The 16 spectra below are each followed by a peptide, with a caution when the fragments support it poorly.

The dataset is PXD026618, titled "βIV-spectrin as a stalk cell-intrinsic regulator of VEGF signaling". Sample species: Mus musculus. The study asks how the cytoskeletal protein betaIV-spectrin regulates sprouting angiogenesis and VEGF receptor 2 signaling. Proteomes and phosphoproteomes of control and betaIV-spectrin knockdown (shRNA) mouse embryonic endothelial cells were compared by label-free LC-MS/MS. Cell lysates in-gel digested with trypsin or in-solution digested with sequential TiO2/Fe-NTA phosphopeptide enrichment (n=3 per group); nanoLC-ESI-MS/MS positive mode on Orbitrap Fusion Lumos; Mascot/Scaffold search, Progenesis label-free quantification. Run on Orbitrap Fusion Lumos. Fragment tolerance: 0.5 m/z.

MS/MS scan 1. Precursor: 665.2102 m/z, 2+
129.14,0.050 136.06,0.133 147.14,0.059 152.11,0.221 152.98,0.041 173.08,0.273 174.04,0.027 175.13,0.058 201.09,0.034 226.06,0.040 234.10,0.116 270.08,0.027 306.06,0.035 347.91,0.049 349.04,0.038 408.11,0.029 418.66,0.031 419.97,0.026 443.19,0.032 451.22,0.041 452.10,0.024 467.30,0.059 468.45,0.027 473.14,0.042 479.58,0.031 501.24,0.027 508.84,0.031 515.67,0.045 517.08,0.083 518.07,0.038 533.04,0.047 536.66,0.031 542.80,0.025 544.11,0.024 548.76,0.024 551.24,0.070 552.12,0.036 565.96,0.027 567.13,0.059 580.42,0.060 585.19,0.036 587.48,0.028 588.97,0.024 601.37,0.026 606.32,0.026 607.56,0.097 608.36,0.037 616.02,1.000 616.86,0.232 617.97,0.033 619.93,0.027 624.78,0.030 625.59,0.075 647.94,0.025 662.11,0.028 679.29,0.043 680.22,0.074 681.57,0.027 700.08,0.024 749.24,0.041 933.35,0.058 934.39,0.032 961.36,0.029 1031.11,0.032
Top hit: SLS[Phospho]DS[Phospho]ESDDSK, strong
Fragment annotation: precursor-H3PO4^2+ (616.02) | a(2) (173.08) | y(2) (234.10) | y(6) (680.22) | y(5) (551.24) | y(1) (147.14) | y(1)-H2O (129.14) | y(7)-H3PO4 (749.24) | b(2) (201.09) | b(3)-H3PO4 (270.08)

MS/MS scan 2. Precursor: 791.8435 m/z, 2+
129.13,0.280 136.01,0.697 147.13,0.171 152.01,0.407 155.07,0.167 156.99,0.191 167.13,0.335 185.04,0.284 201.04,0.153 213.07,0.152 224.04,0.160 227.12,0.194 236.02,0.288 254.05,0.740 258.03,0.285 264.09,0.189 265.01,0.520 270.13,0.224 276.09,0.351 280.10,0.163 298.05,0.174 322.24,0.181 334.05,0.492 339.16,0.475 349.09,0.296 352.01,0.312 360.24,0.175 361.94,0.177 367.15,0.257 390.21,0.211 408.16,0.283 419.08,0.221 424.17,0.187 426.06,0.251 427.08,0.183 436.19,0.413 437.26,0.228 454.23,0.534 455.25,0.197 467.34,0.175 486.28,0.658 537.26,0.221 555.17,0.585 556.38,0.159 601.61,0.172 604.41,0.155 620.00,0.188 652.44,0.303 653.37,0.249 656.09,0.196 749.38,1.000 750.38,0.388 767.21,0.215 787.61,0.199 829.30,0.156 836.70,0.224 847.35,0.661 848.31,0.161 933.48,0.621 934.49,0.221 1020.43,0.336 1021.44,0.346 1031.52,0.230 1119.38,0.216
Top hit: S[Phospho]PSLSPSPPS[Phospho]PIEK, strong or SPS[Phospho]LSPSPPS[Phospho]PIEK, very weak
Fragment annotation (best match): y(7)-H3PO4 (749.38) | b(3)-H3PO4 (254.05) | y(7) (847.35) | y(4) (486.28) | y(9)-H3PO4 (933.48) | b(5)-H3PO4 (454.23) | b(2) (265.01) | b(3)-H2O (334.05) | y(2) (276.09) | y(10)-H3PO4 (1020.43) | b(2)-H3PO4 (167.13) | b(3) (352.01) | y(1)-H2O (129.13) | b(4)-H3PO4 (367.15) | y(9) (1031.52) | b(5)-H3PO4 isotope (455.25) | y(7)^2+ (424.17) | y(1) (147.13) | y(7) isotope (848.31) | y(7)-H2O (829.30)

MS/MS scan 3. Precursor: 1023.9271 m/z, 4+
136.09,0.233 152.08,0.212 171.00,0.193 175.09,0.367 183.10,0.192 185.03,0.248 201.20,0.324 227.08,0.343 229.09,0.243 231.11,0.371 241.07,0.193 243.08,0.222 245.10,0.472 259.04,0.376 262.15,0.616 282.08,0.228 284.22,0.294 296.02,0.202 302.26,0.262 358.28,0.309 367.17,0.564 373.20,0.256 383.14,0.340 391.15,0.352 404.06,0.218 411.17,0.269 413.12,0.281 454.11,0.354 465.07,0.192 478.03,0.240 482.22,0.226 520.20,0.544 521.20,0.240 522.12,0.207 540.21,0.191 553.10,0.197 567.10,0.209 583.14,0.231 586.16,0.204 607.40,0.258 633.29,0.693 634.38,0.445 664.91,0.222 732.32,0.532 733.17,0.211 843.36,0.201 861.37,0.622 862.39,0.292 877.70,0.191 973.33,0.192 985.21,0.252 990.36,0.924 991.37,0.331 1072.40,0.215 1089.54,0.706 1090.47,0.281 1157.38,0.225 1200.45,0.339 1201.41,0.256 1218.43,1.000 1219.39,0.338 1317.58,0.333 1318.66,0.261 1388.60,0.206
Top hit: no confident match

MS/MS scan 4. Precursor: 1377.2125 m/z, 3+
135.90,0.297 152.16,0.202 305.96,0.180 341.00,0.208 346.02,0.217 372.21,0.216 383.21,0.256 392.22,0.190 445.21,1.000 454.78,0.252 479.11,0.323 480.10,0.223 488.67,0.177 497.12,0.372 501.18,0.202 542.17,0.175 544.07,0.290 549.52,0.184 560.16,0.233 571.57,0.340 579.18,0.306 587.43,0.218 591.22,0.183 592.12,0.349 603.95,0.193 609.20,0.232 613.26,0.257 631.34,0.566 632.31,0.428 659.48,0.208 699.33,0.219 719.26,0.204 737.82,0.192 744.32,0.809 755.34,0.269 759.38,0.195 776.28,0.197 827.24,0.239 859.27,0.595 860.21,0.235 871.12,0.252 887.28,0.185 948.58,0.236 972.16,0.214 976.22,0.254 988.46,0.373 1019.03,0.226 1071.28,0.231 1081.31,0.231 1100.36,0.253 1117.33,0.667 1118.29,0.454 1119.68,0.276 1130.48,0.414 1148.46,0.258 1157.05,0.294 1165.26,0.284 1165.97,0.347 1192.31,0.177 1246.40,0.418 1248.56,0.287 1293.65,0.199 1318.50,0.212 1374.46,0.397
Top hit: no reliable match

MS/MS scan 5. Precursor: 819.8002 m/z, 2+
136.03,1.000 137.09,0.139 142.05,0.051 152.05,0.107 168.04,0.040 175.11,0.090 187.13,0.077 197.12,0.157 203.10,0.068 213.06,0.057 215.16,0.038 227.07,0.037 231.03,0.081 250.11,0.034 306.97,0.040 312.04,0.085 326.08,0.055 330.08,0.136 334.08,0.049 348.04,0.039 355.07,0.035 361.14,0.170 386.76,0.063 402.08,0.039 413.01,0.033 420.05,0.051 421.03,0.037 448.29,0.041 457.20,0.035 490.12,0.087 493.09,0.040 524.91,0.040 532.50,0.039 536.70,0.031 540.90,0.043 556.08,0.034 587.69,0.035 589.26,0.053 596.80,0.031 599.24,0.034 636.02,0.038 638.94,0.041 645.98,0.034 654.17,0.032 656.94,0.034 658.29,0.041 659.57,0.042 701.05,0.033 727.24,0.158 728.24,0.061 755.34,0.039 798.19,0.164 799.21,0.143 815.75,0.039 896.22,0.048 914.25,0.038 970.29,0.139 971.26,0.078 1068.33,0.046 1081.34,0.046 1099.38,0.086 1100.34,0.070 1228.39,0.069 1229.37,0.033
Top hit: no reliable match

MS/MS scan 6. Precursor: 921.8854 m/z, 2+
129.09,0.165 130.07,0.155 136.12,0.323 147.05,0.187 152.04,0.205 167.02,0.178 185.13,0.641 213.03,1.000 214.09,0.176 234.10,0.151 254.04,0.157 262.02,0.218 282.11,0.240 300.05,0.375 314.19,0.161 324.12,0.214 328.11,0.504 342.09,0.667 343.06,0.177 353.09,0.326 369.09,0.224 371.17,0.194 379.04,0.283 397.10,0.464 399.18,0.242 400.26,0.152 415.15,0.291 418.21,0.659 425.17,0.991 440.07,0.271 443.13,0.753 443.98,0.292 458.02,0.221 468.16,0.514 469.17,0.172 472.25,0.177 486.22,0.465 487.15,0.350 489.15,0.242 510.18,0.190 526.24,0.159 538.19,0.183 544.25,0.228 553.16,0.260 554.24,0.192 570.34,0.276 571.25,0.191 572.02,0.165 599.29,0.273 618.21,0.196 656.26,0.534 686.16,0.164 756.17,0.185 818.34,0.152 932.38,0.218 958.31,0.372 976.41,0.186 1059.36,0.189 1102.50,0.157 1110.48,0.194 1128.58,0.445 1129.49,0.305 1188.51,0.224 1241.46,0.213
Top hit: DPDSALGISDGETS[Phospho]PSSK, strong or DPDSALGISDGET[Phospho]SPSSK, very weak
Fragment annotation (best match): b(2) (213.03) | y(4) (418.21) | a(2) (185.13) | b(7) (656.26) | b(5)-H2O (468.16) | b(3) (328.11) | b(5) (486.22) | b(4)-H2O (397.10) | a(3) (300.05) | b(4) (415.15) | b(6) (599.29) | y(1) (147.05) | y(10)-H3PO4 (976.41) | b(5)-H2O isotope (469.17) | y(1)-H2O (129.09) | y(6) (686.16) | y(2) (234.10)

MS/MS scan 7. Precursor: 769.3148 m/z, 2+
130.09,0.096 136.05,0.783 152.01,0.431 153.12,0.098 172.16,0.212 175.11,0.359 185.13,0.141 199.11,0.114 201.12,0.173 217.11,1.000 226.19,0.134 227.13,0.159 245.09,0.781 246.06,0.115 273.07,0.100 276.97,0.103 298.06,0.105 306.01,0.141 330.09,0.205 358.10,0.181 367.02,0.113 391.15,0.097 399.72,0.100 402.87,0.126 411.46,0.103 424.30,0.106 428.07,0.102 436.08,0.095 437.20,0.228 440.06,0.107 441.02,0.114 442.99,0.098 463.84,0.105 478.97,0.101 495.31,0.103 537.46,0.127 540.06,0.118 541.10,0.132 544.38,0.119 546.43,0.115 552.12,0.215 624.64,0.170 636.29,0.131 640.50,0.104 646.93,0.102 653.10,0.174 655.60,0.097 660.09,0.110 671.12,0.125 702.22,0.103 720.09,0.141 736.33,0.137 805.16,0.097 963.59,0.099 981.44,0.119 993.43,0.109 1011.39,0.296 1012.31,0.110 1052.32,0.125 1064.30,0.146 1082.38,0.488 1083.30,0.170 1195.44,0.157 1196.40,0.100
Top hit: MLLASTSS[Phospho]DDFDR, weak or MLLAS[Phospho]TSSDDFDR, very weak or MLLASTS[Phospho]SDDFDR, very weak or MLLAST[Phospho]SSDDFDR, very weak
Fragment annotation (best match): a(2) (217.11) | b(2) (245.09) | y(10)-H3PO4 (1082.38) | y(1) (175.11) | y(9)-H3PO4 (1011.39) | y(3) (437.20) | y(4) (552.12) | a(3) (330.09) | b(3) (358.10) | y(10)-H3PO4 isotope (1083.30) | b(2)-H2O (227.13) | y(11)-H3PO4 (1195.44) | y(6)-H3PO4 (736.33) | y(9)-H3PO4 isotope (1012.31) | y(2)-NH3 (273.07) | y(11)-H3PO4 isotope (1196.40)

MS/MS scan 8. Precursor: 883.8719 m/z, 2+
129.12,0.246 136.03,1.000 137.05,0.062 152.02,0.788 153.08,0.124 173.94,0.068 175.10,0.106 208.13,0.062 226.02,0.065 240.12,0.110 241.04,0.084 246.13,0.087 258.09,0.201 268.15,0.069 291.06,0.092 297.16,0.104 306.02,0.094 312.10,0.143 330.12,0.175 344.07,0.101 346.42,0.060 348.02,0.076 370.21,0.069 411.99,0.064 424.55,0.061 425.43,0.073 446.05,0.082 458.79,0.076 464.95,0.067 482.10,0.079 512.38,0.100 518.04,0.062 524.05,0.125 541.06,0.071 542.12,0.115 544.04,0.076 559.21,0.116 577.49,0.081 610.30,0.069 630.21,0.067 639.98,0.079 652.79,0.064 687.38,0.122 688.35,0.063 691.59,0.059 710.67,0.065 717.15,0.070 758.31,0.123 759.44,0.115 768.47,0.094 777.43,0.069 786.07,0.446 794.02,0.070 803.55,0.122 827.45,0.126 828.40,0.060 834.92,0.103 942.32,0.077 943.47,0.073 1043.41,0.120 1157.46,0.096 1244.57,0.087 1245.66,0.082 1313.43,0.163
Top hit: KES[Phospho]SNTDS[Phospho]AGALGTLR, weak or KES[Phospho]SNT[Phospho]DSAGALGTLR, very weak or KESS[Phospho]NTDS[Phospho]AGALGTLR, very weak or KES[Phospho]S[Phospho]NTDSAGALGTLR, very weak
Fragment annotation (best match): b(2) (258.09) | y(9)-H3PO4 (827.45) | y(8) (758.31) | y(7) (687.38) | y(11)-H3PO4 (1043.41) | y(5) (559.21) | b(2)-H2O (240.12) | y(1) (175.10) | precursor-H3PO4^2+ (834.92) | y(12)-H3PO4 (1157.46) | y(13)-H3PO4 (1244.57) | y(4) (446.05) | y(13)-H3PO4 isotope (1245.66) | y(10)-H3PO4 (942.32) | y(6) (630.21) | y(7) isotope (688.35) | y(9)-H3PO4 isotope (828.40)

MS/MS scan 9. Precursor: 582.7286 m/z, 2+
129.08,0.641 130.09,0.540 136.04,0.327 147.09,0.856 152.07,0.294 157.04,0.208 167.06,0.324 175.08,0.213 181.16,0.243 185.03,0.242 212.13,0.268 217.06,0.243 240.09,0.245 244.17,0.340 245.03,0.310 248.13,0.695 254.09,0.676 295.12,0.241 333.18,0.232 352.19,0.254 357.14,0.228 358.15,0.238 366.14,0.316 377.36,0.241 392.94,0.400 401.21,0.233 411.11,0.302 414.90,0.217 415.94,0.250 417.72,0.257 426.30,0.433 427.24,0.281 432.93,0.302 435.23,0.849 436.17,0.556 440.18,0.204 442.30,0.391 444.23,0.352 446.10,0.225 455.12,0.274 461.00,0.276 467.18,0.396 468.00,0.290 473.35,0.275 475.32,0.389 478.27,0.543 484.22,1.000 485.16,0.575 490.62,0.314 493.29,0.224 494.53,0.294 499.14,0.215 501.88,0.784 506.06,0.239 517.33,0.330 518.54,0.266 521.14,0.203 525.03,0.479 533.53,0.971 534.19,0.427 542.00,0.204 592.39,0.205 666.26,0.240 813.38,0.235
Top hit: S[Phospho]PSM[Oxidation]STTETK, moderate or SPS[Phospho]M[Oxidation]STTETK, very weak
Fragment annotation (best match): precursor-H3PO4^2+ (533.53) | y(1) (147.09) | y(2) (248.13) | b(3)-H3PO4 (254.09) | y(1)-H2O (129.08) | y(4) (478.27) | b(2)-H3PO4 (167.06) | b(3) (352.19) | y(3) (377.36) | y(6) (666.26) | y(7) (813.38) | b(4)-H3PO4 (401.21) | b(4) (499.14)

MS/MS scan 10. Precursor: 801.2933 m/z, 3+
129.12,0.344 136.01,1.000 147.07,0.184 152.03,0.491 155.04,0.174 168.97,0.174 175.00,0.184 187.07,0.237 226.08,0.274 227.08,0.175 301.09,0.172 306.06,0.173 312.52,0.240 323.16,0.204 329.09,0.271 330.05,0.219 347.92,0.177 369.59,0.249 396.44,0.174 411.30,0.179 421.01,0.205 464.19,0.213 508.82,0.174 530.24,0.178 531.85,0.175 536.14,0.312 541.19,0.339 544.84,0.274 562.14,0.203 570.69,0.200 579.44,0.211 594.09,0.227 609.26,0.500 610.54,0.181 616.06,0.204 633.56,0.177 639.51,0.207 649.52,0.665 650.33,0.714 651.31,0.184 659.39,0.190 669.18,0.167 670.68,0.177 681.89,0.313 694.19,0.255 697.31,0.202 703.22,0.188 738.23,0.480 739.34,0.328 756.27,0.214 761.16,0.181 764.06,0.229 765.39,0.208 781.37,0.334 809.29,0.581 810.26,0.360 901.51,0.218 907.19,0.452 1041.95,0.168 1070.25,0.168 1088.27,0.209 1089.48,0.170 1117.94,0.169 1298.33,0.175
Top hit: unassigned

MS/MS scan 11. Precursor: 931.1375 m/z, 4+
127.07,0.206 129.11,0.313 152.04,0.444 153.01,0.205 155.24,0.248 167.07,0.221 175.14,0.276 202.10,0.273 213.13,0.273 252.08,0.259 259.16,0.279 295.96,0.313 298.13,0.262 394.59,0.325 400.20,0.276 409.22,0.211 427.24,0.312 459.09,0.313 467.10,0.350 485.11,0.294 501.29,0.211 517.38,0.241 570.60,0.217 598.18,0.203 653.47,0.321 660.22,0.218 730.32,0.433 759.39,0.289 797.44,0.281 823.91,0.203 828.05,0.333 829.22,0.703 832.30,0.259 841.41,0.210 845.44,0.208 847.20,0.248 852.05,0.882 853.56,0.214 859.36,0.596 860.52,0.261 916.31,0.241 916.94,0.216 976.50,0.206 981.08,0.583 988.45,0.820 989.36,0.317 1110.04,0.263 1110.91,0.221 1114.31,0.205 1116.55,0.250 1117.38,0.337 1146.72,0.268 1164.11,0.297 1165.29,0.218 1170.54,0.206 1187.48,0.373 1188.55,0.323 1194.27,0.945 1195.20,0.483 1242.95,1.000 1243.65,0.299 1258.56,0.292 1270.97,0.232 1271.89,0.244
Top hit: unidentified

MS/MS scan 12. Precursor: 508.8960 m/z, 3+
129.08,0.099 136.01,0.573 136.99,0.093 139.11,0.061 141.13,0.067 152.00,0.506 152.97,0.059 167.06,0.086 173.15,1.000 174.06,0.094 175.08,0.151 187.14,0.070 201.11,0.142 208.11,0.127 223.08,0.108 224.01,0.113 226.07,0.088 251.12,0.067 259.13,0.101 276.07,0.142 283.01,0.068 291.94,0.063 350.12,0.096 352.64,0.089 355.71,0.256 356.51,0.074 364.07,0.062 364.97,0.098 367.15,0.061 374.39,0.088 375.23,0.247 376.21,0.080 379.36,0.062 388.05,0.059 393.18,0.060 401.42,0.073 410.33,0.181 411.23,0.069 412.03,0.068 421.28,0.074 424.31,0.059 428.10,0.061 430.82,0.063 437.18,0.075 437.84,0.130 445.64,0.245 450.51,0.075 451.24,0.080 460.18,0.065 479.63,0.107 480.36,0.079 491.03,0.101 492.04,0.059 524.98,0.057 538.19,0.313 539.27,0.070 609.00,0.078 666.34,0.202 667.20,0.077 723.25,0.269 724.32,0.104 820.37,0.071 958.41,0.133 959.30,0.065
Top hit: SLYSSS[Phospho]PGGAYVTR, moderate or SLYSS[Phospho]SPGGAYVTR, very weak
Fragment annotation (best match): a(2) (173.15) | immonium Y (136.01) | b(5) or y(4) (538.19) | y(7) (723.25) | y(3) (375.23) | b(10)-H3PO4^2+ or y(9)-H3PO4^2+ (445.64) | y(6) (666.34) | y(1) (175.08) | b(2) (201.11) | y(2) (276.07) | y(7) isotope (724.32) | y(2)-NH3 (259.13) | b(7)-H3PO4^2+ (352.64) | b(4)^2+ (226.07) | b(4) (451.24) | y(3) isotope (376.21) | y(6) isotope (667.20) | y(8) (820.37) | b(3) (364.07)

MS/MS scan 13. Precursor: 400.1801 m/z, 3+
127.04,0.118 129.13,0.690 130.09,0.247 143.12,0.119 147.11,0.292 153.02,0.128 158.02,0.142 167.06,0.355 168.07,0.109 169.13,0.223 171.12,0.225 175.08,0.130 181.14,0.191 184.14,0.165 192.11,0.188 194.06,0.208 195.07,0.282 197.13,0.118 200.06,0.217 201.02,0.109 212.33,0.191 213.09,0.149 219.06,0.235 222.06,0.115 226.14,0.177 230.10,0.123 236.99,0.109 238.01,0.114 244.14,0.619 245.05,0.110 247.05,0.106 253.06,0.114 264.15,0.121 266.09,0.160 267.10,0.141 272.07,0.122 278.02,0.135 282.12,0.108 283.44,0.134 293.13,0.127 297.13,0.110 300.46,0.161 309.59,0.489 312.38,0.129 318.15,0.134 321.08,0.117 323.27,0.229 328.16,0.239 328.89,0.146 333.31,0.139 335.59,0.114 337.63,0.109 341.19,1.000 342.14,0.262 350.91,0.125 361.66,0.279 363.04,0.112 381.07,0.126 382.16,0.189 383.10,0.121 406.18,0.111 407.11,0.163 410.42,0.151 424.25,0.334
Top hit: NS[Phospho]PVAKT[Phospho]PPK, very strong
Fragment annotation: y(3) (341.19) | y(1)-H2O (129.13) | y(2) (244.14) | y(4)-H3PO4 (424.25) | y(1) (147.11) | b(2) (282.12)

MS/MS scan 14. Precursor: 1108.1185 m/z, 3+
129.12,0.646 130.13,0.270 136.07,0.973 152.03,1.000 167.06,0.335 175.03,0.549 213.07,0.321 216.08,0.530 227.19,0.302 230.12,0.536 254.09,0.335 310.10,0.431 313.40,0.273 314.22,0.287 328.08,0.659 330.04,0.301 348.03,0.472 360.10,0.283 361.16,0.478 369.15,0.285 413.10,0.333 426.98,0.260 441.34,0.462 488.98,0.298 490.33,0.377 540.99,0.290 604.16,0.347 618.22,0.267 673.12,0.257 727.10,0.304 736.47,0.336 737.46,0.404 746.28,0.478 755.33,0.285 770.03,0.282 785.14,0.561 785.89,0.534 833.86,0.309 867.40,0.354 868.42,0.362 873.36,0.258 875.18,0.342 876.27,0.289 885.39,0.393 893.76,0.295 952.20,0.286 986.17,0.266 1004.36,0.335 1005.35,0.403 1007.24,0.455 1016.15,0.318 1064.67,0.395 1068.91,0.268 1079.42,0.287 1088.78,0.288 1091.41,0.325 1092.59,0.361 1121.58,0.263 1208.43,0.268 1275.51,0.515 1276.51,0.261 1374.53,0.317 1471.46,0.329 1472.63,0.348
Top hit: no peptide assigned

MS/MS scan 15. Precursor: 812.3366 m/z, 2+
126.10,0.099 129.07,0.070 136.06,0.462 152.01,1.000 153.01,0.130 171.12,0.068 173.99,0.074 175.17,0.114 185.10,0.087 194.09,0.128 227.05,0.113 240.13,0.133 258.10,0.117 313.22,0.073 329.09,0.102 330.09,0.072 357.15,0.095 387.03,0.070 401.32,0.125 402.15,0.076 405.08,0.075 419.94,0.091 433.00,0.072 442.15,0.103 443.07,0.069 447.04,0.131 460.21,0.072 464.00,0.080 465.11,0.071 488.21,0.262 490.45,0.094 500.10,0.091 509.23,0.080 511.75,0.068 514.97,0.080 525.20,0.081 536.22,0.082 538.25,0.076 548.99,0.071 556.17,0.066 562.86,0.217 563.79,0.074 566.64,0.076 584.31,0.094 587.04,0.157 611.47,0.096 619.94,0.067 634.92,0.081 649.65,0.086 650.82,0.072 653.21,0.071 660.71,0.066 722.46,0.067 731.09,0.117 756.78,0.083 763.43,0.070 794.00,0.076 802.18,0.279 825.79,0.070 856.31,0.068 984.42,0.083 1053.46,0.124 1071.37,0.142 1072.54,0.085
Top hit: TS[Phospho]SVSS[Phospho]ISQVSPER, weak or T[Phospho]SSVSS[Phospho]ISQVSPER, very weak or TSS[Phospho]VSS[Phospho]ISQVSPER, very weak or TS[Phospho]SVS[Phospho]SISQVSPER, very weak
Fragment annotation (best match): y(7) (802.18) | y(4) (488.21) | y(5) (587.04) | y(10)-H3PO4 (1071.37) | y(3) (401.32) | b(3)-H3PO4 (258.10) | y(1) (175.17) | b(4)-H3PO4 (357.15) | y(10)-H3PO4 isotope (1072.54) | y(9)-H3PO4 (984.42) | y(10)-H3PO4^2+ (536.22) | y(11)^2+ (634.92) | b(2)-H3PO4 (171.12)

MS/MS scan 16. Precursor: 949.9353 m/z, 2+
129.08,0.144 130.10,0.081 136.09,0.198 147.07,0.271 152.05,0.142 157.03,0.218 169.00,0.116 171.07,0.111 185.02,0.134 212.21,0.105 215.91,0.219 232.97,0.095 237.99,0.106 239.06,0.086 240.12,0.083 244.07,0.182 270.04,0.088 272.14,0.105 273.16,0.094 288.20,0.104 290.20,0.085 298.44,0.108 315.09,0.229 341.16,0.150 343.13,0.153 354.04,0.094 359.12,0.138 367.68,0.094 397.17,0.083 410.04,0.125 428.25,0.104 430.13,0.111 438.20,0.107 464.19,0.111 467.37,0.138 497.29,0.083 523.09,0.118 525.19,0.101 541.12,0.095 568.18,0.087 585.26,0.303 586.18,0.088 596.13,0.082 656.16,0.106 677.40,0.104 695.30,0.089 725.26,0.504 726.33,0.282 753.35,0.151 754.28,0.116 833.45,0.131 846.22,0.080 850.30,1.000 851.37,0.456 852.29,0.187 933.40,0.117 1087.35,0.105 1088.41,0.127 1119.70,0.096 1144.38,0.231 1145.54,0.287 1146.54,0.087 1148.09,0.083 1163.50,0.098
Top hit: GEGVSQVGPGT[Phospho]PPAPESPR, very strong
Fragment annotation: y(8) (850.30) | y(8) isotope (851.37) | y(5) (585.26) | b(13)-H3PO4 (1145.54) | a(4) (315.09) | y(1)-H2O (157.03) | b(3) (244.07) | b(4) (343.13) | y(7) (753.35) | y(3)-H2O (341.16) | y(3) (359.12) | y(9)-H3PO4^2+ (467.37) | y(10) (1088.41) | y(9)-H3PO4 (933.40) | b(2)-H2O (169.00) | b(5) (430.13) | y(6) (656.16) | y(2) (272.14) | b(6)-NH3 (541.12) | y(5) isotope (586.18)